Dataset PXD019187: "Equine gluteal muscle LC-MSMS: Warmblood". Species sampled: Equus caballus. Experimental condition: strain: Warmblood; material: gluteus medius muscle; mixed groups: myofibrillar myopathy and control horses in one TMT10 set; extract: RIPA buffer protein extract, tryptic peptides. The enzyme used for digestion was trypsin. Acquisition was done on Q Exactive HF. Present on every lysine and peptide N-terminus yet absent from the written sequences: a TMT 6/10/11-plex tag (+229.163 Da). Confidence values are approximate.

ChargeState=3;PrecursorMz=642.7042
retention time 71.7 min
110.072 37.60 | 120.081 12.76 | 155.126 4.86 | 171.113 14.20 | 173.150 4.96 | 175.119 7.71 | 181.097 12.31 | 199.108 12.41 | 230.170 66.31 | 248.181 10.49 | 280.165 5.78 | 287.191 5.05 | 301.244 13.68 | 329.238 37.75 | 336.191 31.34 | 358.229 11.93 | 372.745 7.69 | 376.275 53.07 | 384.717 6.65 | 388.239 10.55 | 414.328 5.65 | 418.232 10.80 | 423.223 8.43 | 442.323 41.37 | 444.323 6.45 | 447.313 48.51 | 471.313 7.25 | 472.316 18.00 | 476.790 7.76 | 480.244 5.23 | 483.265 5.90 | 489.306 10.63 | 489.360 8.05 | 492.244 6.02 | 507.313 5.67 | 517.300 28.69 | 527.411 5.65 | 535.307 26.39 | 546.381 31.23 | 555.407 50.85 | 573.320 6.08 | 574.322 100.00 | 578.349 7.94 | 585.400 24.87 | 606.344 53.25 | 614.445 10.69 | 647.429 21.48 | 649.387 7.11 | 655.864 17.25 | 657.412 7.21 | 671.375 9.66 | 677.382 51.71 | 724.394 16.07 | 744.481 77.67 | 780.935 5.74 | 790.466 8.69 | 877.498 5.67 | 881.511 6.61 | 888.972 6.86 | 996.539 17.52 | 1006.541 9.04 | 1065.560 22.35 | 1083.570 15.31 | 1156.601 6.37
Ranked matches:
1. MGVGPPLDSVPTVAK	confident
PTMs: only the fixed ones; Formula: C81[13C]8H150N18[15N]2O24S; Theoretical neutral mass: 1925.1062 Da; Error: -8.0 ppm; Matched intensity: 44%; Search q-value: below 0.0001; Taxon: Equus caballus; Precursor neutral mass: 1925.091 Da; Order not shown by the fragments: M1-G2, P6-L7
Fragment annotation: 230.170 (cleaved tag), 372.745 (y5++), 376.275 (y1), 418.232 (b2), 423.223 (internal PPLD), 447.313 (y2), 489.306 (a3), 517.300 (b3), 546.381 (y3), 574.322 (b4), 647.429 (y4), 671.375 (b5), 744.481 (y5), 881.511 (b7), 996.539 (b8), 1065.560 (b9-H2O), 1083.570 (b9)